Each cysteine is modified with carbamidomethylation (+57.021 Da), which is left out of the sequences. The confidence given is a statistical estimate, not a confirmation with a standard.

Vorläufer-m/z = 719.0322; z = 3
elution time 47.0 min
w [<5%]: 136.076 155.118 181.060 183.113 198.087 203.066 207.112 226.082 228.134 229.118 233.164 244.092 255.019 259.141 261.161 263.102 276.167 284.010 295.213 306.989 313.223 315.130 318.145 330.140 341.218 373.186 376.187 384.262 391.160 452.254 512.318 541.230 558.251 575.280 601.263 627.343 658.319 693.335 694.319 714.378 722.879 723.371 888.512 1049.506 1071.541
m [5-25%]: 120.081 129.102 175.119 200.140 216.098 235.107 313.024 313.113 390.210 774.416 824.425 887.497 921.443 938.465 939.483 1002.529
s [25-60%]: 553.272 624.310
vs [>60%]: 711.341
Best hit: AKLAQDFLDSQNLSAYNTR - secure
Formula: C93H147N27O32 | Calculated monoisotopic mass: 2154.0705 Da | Mass error: +2.0 ppm | Intensity explained: 83% | Bonds covered: 16 of 18 | Organism: Homo sapiens
What each peak is:
120.081,F immonium
136.076,Y immonium
175.119,y(1)
183.113,b(2)-17
198.087,internal SQ-18
200.140,b(2)
203.066,internal DS
207.112,internal AY-28
216.098,internal SQ
228.134,internal NL
229.118,internal LD
233.164,internal FL-28
235.107,internal AY
244.092,internal QD
259.141,y(2)-17
261.161,internal FL
263.102,internal DF
276.167,y(2)
295.213,b(3)-18
313.223,b(3)
315.130,internal AQD
330.140,internal SQN
373.186,y(3)-17
376.187,internal DFL
384.262,b(4)
390.210,y(3)
391.160,internal QDF
512.318,b(5)
553.272,y(4)
624.310,y(5)
627.343,b(6)
693.335,y(6)-18
694.319,y(6)-17
711.341,y(6)
722.879,b(13)^2+
774.416,b(7)
824.425,y(7)
887.497,b(8)
921.443,y(8)-17
938.465,y(8)
1002.529,b(9)
1049.506,y(9)-17
1071.541,b(10)-18

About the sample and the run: Sample source (organism): Homo sapiens. Peptides were fragmented with HCD.